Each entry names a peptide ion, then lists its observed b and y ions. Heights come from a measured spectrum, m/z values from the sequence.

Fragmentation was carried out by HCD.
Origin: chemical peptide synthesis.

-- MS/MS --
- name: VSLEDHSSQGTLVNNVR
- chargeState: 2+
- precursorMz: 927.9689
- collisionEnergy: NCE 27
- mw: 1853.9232
#MZ,Abund,label
175.1190,25,y(1)
274.1874,9,y(2)
388.2303,14,y(3)
429.2344,6,b(4)
502.2732,44,y(4)
544.2613,12,b(5)
601.3416,35,y(5)
656.3419,75,y(12)++
681.3203,61,b(6)
713.8553,45,y(13)++
714.4257,23,y(6)
768.3522,46,b(7)
778.3766,27,y(14)++
815.4734,12,y(7)
834.9186,38,y(15)++
855.3843,14,b(8)
872.4948,61,y(8)
878.4346,28,y(16)++
983.4429,29,b(9)
1000.5534,33,y(9)
1040.4644,5,b(10)
1087.5854,75,y(10)
1141.5120,7,b(11)
1174.6174,100,y(11)
1254.5961,14,b(12)
1311.6764,22,y(12)
1353.6644,25,b(13)
1426.7034,23,y(13)
1467.7074,6,b(14)
1555.7460,4,y(14)
1680.8187,8,b(16)

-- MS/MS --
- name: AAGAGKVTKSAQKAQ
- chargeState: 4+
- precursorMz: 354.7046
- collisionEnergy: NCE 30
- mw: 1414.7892
#MZ,Abund,label
143.0815,59,b(2)
147.0764,96,y(1)
200.1030,40,b(3)
218.1135,42,y(2)
346.2085,100,y(3)
380.7192,31,y(7)++
382.5594,23,y(11)+++
400.2349,14,b(13)+++
406.2385,49,y(12)+++
425.2456,99,y(13)+++
431.2431,32,y(8)++
448.9247,19,y(14)+++
456.2565,32,b(6)
471.7720,15,b(11)++
474.2671,73,y(4)
480.7773,76,y(9)++
544.8248,32,y(10)++
545.3042,60,y(5)
555.3250,19,b(7)
573.3355,86,y(11)++
599.8488,17,b(13)++
608.8541,28,y(12)++
632.3362,99,y(6)
637.3647,49,y(13)++
760.4312,18,y(7)
861.4789,40,y(8)
960.5472,19,y(9)

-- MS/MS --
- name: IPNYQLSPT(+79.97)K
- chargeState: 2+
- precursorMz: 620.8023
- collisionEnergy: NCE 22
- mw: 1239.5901
#MZ,Abund,label
147.1128,5,y(1)
211.1441,8,b(2)
325.1870,5,b(3)
425.1796,9,y(3)
512.2116,10,y(4)
564.2603,100,y(9)++
616.3090,8,b(5)
625.2957,6,y(5)
729.3930,8,b(6)
753.3542,4,y(6)
816.4250,12,b(7)
913.4778,3,b(8)
916.4176,6,y(7)
1030.4604,18,y(8)
1127.5133,12,y(9)

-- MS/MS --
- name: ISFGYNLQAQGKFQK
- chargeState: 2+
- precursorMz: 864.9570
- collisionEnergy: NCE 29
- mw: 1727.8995
#MZ,Abund,label
147.1128,40,y(1)
201.1234,35,b(2)
275.1714,21,y(2)
405.2133,17,b(4)
422.2398,46,y(3)
550.3348,17,y(4)
581.3224,12,y(10)++
607.3562,62,y(5)
662.8541,17,y(11)++
682.3195,12,b(6)
691.3647,38,y(12)++
735.4148,25,y(6)
764.8990,88,y(13)++
791.9042,8,b(14)++
795.4036,21,b(7)
806.4519,100,y(7)
808.4150,56,y(14)++
934.5105,56,y(8)
1047.5946,54,y(9)
1161.6375,73,y(10)
1324.7008,25,y(11)
1381.7223,40,y(12)
1528.7906,10,y(13)

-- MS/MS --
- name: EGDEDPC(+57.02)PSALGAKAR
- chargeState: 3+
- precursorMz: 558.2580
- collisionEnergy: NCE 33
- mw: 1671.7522
#MZ,Abund,label
175.1190,4,y(1)
187.0713,2,b(2)
246.1561,2,y(2)
251.6584,3,y(5)++
302.0983,4,b(3)
308.2005,3,y(6)++
343.7190,2,y(7)++
374.2510,3,y(3)
387.2350,5,y(8)++
431.1409,1,b(4)
435.7614,41,y(9)++
445.2881,3,y(4)
502.3096,25,y(5)
515.7767,24,y(10)++
546.1678,4,b(5)
564.3032,49,y(11)++
615.3937,14,y(6)
621.8166,7,y(12)++
686.4308,10,y(7)
772.3621,1,y(15)++
773.4628,11,y(8)
803.2512,3,b(7)
870.5156,100,y(9)
1030.5463,6,y(10)
1127.5990,2,y(11)

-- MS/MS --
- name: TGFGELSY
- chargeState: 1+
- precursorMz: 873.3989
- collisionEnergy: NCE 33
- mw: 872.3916
#MZ,Abund,label
159.0764,22,b(2)
182.0812,15,y(1)
269.1132,54,y(2)
306.1448,50,b(3)
363.1663,50,b(4)
382.1973,13,y(3)
492.2089,100,b(5)
605.2930,30,b(6)
692.3250,7,b(7)

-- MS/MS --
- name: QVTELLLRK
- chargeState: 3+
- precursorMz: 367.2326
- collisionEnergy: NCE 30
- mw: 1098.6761
#MZ,Abund,label
147.1128,12,y(1)
208.6526,7,y(3)++
228.1343,9,b(2)
265.1947,11,y(4)++
303.2139,18,y(2)
321.7367,19,y(5)++
386.2580,7,y(6)++
416.2980,100,y(3)
436.7818,35,y(7)++
458.2245,4,b(4)
529.3820,93,y(4)
642.4661,73,y(5)
771.5087,17,y(6)
872.5564,4,y(7)

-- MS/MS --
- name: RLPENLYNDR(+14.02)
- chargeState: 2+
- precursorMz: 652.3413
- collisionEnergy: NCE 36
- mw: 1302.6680
#MZ,Abund,label
189.1346,100,y(1)
270.1924,6,b(2)
496.2878,12,b(4)
517.7487,4,y(8)++
581.2678,4,y(4)
610.3307,15,b(5)
723.4148,12,b(6)
808.3948,17,y(6)
886.4781,11,b(7)
937.4374,4,y(7)
1000.5211,6,b(8)
1034.4901,54,y(8)
1115.5480,38,b(9)
1147.5742,6,y(9)

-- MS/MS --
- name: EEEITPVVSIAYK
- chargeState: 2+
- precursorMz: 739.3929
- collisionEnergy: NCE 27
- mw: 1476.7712
#MZ,Abund,label
147.1128,2,y(1)
259.0925,13,b(2)
310.1761,2,y(2)
381.2133,5,y(3)
388.1351,26,b(3)
438.7631,12,y(8)++
489.2870,7,y(9)++
494.2973,3,y(4)
501.2191,5,b(4)
581.3293,9,y(5)
602.2668,6,b(5)
680.3978,7,y(6)
779.4662,3,y(7)
876.5189,100,y(8)
977.5666,58,y(9)
1090.6506,15,y(10)
1219.6932,12,y(11)

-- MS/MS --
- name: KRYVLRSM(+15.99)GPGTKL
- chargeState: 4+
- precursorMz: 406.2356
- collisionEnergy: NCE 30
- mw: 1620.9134
#MZ,Abund,label
132.1019,43,y(1)
224.6370,10,b(3)++
258.1630,31,y(5)++
260.1969,27,y(2)
272.8449,2,b(6)+++
274.1712,10,b(4)++
285.2033,26,b(2)
301.8556,4,b(7)+++
350.8674,12,b(8)+++
361.2445,8,y(3)
369.8746,18,b(9)+++
402.2255,27,b(10)+++
408.7638,8,b(6)++
418.2660,53,y(4)
421.2326,6,b(11)+++
448.2667,12,b(3)
452.2798,6,b(7)++
454.9152,8,b(12)+++
481.7580,20,y(9)++
497.6135,4,b(13)+++
498.6134,10,y(13)+++
515.3188,26,y(5)
525.7975,12,b(8)++
538.3000,37,y(10)++
554.3082,100,b(9)++
572.3402,12,y(6)
587.8343,12,y(11)++
631.3453,49,b(11)++
669.3659,2,y(12)++
681.8692,12,b(12)++

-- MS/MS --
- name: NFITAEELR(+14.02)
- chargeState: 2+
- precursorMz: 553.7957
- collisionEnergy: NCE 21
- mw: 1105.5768
#MZ,Abund,label
189.1346,2,y(1)
262.1186,52,b(2)
302.2187,2,y(2)
366.6980,1,y(6)++
375.2027,46,b(3)
423.2400,6,y(7)++
431.2613,3,y(3)
476.2504,9,b(4)
496.7742,4,y(8)++
547.2875,2,b(5)
560.3038,14,y(4)
631.3409,23,y(5)
676.3301,1,b(6)
732.3887,100,y(6)
845.4727,69,y(7)

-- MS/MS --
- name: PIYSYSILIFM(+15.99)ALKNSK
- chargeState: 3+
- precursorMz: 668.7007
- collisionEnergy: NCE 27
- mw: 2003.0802
#MZ,Abund,label
147.1128,2,y(1)
211.1441,30,b(2)
234.1448,1,y(2)
348.1878,5,y(3)
374.2074,6,b(3)
461.2395,2,b(4)
476.2827,5,y(4)
477.7575,5,y(8)++
534.2995,1,y(9)++
589.3668,2,y(5)
590.8416,2,y(10)++
660.4039,4,y(6)
690.8996,6,y(12)++
711.3348,1,b(6)
772.4313,7,y(13)++
807.4393,5,y(7)
815.9473,21,y(14)++
824.4189,4,b(7)
897.4789,100,y(15)++
937.5029,5,b(8)
954.0210,17,y(16)++
954.5077,27,y(8)
1050.5870,1,b(9)
1067.5918,6,y(9)
1180.6759,5,y(10)

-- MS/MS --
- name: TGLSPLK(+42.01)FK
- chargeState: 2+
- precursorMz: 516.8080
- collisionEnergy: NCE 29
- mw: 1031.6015
#MZ,Abund,label
147.1128,4,y(1)
159.0764,25,b(2)
272.1605,29,b(3)
294.1812,7,y(2)
337.7154,28,y(5)++
359.1925,15,b(4)
381.2314,12,y(6)++
464.2867,12,y(3)
577.3708,6,y(4)
674.4236,100,y(5)
761.4556,93,y(6)
874.5397,14,y(7)
931.5612,12,y(8)